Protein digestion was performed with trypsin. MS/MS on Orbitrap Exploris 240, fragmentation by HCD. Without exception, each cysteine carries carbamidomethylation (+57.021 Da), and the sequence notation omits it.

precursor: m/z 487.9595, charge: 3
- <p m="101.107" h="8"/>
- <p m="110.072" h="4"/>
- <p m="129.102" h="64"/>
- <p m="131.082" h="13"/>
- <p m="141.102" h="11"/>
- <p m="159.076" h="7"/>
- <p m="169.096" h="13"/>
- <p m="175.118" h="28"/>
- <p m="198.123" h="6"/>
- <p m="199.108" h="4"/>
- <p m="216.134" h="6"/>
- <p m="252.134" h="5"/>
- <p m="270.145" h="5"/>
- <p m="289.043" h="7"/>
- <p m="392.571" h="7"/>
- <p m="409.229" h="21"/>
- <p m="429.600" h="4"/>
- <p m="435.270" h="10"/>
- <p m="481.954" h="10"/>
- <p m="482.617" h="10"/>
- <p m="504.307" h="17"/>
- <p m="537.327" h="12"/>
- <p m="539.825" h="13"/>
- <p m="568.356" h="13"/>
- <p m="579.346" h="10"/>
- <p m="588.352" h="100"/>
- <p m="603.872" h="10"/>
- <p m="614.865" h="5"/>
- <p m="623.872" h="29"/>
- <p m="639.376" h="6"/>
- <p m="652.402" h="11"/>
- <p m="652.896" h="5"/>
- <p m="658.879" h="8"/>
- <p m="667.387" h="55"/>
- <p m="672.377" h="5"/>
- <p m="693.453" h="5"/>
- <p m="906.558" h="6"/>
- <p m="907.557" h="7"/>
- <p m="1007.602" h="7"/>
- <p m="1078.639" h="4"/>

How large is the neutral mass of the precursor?
Using (m/z − 1.00728) × 3, the mass is 1460.857 Da.

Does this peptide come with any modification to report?
Yes, it bears dimethylation on K10.

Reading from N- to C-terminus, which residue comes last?
The residue is arginine (R).

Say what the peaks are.
m/z 101.107: a1
m/z 110.072: immonium H
m/z 131.082: int(SA-CO)
m/z 141.102: int(AP-CO)
m/z 159.076: int(SA)
m/z 169.096: int(AP)
m/z 175.118: y1
m/z 198.123: b2-H2O
m/z 199.108: b2-NH3
m/z 216.134: b2
m/z 270.145: b3-NH3
m/z 392.571: y11^3
m/z 409.229: y3
m/z 481.954: precursor-H2O^3
m/z 504.307: y9^2
m/z 537.327: y4
m/z 539.825: y10^2
m/z 579.346: y11-H2O^2
m/z 588.352: y11^2
m/z 614.865: y12-H2O^2
m/z 623.872: y12^2
m/z 658.879: y13-NH3^2
m/z 667.387: y13^2
m/z 693.453: y5
m/z 906.558: y8
m/z 907.557: y8 M+1
m/z 1007.602: y9
m/z 1078.639: y10

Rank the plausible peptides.
KSAPATGGVK(+28.03)KPHR
Confidence: good, 85%
Runners-up: KSAPATGGVKK(+28.03)PHR (speculative, 5%)